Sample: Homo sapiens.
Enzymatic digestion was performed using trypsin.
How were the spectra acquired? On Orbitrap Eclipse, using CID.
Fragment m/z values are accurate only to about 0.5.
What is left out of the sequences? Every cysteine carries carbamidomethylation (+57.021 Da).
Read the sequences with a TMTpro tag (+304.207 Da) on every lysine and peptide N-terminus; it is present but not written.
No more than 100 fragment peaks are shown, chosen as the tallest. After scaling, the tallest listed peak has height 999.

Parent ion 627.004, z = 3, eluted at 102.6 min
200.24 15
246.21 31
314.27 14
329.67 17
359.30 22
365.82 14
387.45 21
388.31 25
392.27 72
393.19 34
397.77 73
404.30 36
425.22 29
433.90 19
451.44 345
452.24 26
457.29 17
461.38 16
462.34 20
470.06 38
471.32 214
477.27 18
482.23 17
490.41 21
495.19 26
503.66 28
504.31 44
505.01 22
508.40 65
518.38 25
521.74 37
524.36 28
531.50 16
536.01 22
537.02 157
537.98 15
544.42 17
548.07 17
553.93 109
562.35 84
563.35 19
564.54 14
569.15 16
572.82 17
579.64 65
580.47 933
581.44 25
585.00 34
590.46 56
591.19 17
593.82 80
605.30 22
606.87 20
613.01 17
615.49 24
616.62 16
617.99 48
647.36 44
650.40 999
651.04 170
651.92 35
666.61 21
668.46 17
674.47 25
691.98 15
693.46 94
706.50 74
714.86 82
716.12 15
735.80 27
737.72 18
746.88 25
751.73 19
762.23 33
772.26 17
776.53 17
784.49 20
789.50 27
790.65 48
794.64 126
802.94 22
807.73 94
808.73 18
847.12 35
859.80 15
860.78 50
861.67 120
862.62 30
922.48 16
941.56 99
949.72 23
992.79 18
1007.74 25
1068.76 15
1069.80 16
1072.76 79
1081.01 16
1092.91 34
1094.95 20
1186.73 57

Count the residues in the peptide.
10 residues.

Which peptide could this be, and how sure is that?
NVEM[+15.9949]FMNIEK [secure, 99%]

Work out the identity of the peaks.
650.40 is b8++, 580.47 is y2, 451.44 is y1, 471.32 is b5++, 537.02 is b6++, 794.64 is b4, 941.56 is b5, 807.73 is y4, 693.46 is y3, 562.35 is y2-H2O, 714.86 is b9++, 593.82 is b7++, 1072.76 is b6, 1186.73 is b7, 647.36 is b3, 470.06 is y5++, 452.24 is y1 13C, 518.38 is b2, 581.44 is y2 13C, 490.41 is a2, 563.35 is y2-H2O 13C, 808.73 is y4 13C

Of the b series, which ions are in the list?
b2, b3, b4, b5, b6, b7, b8 and b9.

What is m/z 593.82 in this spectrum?
At m/z 593.82 the ion is b7++, which denotes the first 7 residues (NVEMFMN), charge 2+.